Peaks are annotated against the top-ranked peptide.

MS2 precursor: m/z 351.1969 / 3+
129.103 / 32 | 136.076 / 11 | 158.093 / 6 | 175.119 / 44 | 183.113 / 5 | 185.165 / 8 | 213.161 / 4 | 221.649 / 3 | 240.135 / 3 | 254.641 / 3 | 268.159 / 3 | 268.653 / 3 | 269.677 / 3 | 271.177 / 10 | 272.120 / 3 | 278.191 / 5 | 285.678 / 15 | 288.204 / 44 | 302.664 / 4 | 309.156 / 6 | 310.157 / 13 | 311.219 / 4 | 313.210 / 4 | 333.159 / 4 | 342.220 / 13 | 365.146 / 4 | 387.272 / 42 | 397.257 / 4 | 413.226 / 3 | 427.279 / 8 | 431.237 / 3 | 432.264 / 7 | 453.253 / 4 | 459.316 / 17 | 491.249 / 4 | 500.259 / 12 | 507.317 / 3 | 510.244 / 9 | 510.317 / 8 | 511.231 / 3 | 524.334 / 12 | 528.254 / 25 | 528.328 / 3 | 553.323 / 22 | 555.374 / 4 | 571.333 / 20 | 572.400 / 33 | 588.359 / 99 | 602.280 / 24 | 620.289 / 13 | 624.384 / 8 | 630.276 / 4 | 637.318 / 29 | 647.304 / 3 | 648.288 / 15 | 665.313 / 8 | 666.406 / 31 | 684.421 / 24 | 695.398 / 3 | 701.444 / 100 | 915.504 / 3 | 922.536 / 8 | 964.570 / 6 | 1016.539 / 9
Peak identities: y1 +R (175.119), y2 +I (288.204), y3 +V (387.272), y4 +H (524.334), y6 +GN (695.398), y8 +AR (922.536), b5 (528.254), b6 +H (665.313), b6^2 (333.159), y1-NH3 (158.093), y2-NH3 (271.177), y8-NH3^2 (453.253), b5-H2O (510.244), b5-NH3 (511.231), b6-H2O (647.304), b6-NH3 (648.288), a5 (500.259), a6 (637.318)
Best match: EARGNHVIR (confidence 0.99)
Modifications: none
Explained intensity: 32%
Bonds covered: 6 of 8
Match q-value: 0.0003
Protein match: Nucleoprotein TPR (TPR, P12270)
Residues: 509-517
Protein's organism: Homo sapiens
Precursor neutral mass: 1050.569 Da
Residues the ladder does not order: A2-R3, G4-N5

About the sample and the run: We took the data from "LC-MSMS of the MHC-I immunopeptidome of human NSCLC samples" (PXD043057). In terms of species, the sample is from Homo sapiens. Sample details: material: lung tumor tissue; clinical group: non-small cell lung carcinoma; extract: MHC class I immunoprecipitation (W6/32), eluted peptides. Digestion enzyme: none used. The instrument was orbitrap.